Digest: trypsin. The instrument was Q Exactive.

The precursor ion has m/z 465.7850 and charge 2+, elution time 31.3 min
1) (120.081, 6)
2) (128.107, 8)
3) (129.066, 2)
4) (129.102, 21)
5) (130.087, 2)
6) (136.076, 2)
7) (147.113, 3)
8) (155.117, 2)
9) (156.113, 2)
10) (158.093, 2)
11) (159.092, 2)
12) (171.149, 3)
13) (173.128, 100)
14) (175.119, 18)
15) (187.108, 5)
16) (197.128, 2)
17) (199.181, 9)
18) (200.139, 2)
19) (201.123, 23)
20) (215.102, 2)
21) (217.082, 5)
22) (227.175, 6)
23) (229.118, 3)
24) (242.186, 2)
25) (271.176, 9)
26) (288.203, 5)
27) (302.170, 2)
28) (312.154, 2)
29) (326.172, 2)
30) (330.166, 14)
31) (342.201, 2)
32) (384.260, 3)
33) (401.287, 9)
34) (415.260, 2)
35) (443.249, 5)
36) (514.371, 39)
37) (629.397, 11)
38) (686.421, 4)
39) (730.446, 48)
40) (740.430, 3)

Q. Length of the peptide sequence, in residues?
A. It contains 8 residues.

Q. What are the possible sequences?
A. TVTDIIIR [very strong]

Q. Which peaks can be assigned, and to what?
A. y1-17 158.093, a2 173.128, y1 175.119, int(II-28) 199.181, b2 201.123, int(TD) 217.082, int(II) 227.175, int(DI) 229.118, y2-17 271.176, y2 288.203, b3 302.170, int(TDI-18) 312.154, int(TDI) 330.166, int(DII) 342.201, y3-17 384.260, y3 401.287, y7^2 415.260, int(TDII) 443.249, y4 514.371, y5 629.397, y6 730.446

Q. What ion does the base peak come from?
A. Peak m/z 173.128 -> a2: the first 2 residues (TV), charge 1+, minus CO.

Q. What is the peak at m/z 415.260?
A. m/z 415.260 is y7^2: the last 7 residues (VTDIIIR), charge 2+.

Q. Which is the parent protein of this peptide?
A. 40S ribosomal protein S3 (AA0117_g7188, A0A177DVM2, Alternaria alternata), residues 47 to 54 (other genes whose proteins hold it: 2).

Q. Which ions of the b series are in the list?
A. b2 and b3.